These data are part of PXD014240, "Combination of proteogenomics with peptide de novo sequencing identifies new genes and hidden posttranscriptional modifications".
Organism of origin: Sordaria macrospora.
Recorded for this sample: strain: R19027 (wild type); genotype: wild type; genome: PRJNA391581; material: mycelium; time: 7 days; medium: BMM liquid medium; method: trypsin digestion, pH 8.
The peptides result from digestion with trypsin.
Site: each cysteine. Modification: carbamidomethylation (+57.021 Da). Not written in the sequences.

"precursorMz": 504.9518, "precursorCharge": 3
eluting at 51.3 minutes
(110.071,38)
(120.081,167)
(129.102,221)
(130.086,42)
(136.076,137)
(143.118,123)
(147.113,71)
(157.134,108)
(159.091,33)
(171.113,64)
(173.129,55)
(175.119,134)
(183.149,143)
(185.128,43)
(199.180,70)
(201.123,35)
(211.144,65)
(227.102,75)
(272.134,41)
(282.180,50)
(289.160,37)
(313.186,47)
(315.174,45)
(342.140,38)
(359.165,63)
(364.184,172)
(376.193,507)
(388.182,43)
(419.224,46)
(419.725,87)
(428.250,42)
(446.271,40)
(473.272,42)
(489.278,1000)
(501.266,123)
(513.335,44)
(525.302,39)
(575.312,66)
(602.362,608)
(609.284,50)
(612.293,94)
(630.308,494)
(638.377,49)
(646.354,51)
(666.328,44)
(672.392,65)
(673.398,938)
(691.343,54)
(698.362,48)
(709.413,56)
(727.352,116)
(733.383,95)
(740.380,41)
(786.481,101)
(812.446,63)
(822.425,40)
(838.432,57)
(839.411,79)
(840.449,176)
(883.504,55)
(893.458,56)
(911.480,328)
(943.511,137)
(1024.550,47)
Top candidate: SDKGIEPLAIISNR
Probability: 99%
Other possibilities: -
PTMs: none
Molecular formula: C65H113N19O22
Theoretical neutral mass: 1511.8308 Da
Mass error: +1.9 ppm
Backbone bonds with an ion: 10 of 13
Protein: Uncharacterized protein (SMACR_00736, A0A8S9A4V8)
Location: 150-163
Protein's organism: Sordaria macrospora
Order not shown by the fragments: S1-G4
What each peak is: 175.119 (y1), 289.160 (y2), 376.193 (y3), 489.278 (y4), 602.362 (y5), 673.398 (y6), 786.481 (y7), 388.182 (b4), 501.266 (b5), 630.308 (b6), 364.184 (b7^2+), 840.449 (b8), 911.480 (b9), 272.134 (y2-NH3), 359.165 (y3-NH3), 612.293 (b6-H2O), 473.272 (a5), 812.446 (a8), 143.118 (internal GI-CO), 157.134 (internal LA-CO), 171.113 (internal GI), 173.129 (internal IS-CO), 183.149 (internal PL-CO), 185.128 (internal LA), 201.123 (internal IS), 211.144 (internal PL), 227.102 (internal EP), 282.180 (internal PLA), 428.250 (internal KGIE)